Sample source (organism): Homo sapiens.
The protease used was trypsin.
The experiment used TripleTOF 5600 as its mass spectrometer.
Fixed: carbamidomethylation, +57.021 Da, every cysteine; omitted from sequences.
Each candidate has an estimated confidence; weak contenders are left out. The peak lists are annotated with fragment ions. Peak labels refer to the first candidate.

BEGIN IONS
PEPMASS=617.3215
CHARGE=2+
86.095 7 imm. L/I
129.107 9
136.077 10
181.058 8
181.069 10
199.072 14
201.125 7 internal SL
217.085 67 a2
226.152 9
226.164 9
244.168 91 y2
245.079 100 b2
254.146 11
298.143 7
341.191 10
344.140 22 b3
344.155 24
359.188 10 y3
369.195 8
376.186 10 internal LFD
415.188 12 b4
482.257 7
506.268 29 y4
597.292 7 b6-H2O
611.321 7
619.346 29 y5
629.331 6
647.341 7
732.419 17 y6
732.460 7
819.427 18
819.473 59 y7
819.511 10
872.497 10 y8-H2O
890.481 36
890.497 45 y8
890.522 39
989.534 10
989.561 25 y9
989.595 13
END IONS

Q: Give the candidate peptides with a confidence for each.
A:
1. DEVASLLFDPK 0.99

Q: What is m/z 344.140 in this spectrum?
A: For m/z 344.140, the assignment is b3: the first 3 residues (DEV), charge 1+.